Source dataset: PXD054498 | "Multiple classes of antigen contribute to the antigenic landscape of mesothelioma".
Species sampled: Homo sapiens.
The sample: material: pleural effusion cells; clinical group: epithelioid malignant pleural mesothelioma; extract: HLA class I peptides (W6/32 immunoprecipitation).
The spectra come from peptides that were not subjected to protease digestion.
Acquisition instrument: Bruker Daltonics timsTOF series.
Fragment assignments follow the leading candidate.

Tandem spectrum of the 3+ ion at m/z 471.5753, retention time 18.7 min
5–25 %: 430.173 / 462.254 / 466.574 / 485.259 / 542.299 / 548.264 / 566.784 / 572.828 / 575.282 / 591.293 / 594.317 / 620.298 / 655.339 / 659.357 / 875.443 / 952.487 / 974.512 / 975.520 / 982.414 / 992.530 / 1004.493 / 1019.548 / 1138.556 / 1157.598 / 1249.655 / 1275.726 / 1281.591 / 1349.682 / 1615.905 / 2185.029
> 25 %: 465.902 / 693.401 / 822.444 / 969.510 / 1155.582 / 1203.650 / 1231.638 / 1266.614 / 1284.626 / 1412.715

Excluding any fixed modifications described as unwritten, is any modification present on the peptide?
No.

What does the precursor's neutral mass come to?
1411.704 Da, obtained as 3 × (m/z − 1.00728).

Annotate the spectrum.
693.401 (y5), 822.444 (y6 +E), 969.510 (y7 +F), 485.259 (y7^2), 1155.582 (y8 +W), 1284.626 (y9 +E), 591.293 (b4), 1004.493 (b7 +EQR), 566.784 (b8^2 +K), 1231.638 (b9 +V), 952.487 (y7-17), 1138.556 (y8-17), 1266.614 (y9-18), 1203.650 (a9), 465.902 (precursor-17^3), 1412.715 (precursor), 542.299 (EQRK internal)

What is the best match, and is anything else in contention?
KEWFEQRKVY
Estimated confidence: near certain